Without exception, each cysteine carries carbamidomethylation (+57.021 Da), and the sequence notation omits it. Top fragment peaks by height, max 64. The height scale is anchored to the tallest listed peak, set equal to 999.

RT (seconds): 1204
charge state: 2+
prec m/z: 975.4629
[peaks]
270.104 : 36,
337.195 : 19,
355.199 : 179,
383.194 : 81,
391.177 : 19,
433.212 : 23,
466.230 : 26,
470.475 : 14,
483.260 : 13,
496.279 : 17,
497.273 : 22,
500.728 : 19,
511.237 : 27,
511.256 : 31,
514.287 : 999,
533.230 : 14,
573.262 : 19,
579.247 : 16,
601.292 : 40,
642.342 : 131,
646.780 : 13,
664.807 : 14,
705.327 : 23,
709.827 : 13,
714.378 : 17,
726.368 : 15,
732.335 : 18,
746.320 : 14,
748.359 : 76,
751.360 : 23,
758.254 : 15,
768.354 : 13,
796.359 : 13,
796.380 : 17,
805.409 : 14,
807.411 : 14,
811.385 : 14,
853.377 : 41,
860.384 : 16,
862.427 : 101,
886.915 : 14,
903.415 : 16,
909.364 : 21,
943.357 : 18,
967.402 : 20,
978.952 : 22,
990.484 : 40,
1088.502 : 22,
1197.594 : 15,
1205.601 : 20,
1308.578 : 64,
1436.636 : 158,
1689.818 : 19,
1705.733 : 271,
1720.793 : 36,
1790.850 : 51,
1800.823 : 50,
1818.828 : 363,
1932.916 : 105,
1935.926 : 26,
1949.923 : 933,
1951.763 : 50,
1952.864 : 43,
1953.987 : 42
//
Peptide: EVTDRFPDGAGYQPGDIL (confident)
Modifications: none | Elemental formula: C86H128N22O30 | Error: -2.8 ppm | Cleavages seen: 9 of 17 | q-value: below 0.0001 | Protein: Adenylosuccinate lyase (Amuc_1941, B2UNN8) | Precursor neutral mass: 1948.911 Da | Order taken from the database: E1-R5, P7-D8, G9-A10, P14-D16
Fragment annotation: int PGDI (383.194); y5-H2O (496.279); y5 (514.287); b11^2 (573.262); b5 (601.292); y6 (642.342); b13-H2O^2 (709.827); b6 (748.359); y7 (805.409); b16^2 (853.377); y8 (862.427); y10 (990.484); b10 (1088.502); b12 (1308.578); b13 (1436.636); b16 (1705.733); b17-H2O (1800.823); b17 (1818.828); parent (1949.923)

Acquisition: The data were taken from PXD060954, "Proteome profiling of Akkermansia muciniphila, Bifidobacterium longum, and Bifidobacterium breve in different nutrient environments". Sample from Akkermansia muciniphila ATCC BAA-835. Proteins were subjected to digestion with trypsin. MS instrument: timsTOF Pro.